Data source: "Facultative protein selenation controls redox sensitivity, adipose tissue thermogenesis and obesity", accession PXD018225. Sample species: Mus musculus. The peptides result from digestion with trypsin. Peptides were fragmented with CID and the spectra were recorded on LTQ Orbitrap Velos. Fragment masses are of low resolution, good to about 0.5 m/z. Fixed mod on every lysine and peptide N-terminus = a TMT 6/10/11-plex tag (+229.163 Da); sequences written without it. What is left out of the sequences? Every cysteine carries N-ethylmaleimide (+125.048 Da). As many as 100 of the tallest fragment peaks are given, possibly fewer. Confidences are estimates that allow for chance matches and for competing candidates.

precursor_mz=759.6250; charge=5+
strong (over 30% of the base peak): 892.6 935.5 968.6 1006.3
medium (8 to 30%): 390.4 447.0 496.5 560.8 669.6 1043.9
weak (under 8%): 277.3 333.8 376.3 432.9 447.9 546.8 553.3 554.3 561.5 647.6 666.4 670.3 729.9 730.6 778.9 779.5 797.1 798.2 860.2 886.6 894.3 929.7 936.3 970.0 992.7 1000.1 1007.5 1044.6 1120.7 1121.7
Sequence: VSHLILVEPWGFPERPDLADQERPIPVWIR
Confidence: 0.90
Modifications: only the fixed ones
Formula: C175[13C]4H274N45[15N]O45
Calculated monoisotopic mass: 3793.0671 Da
Matched intensity: 81%
Bond coverage: 9 of 29
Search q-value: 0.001
Source protein: 1-acylglycerol-3-phosphate O-acyltransferase ABHD5 (Abhd5, Q9DBL9)
Position in protein: 172-201
Taxon: Mus musculus
Neutral mass: 3793.089 Da
Fragment matches: 333.8 is b4²⁺; 390.4 is b5²⁺; 447.0 is b6²⁺; 496.5 is b7²⁺; 553.3 is b3; 554.3 is b3 isotope; 560.8 is b8²⁺; 647.6 is y10²⁺; 666.4 is b4; 670.3 is y5; 729.9 is y18³⁺; 779.5 is b5; 892.6 is b6; 935.5 is y23³⁺; 968.6 is y24³⁺; 1006.3 is y25³⁺; 1043.9 is b16²⁺ or y26³⁺; 1120.7 is b8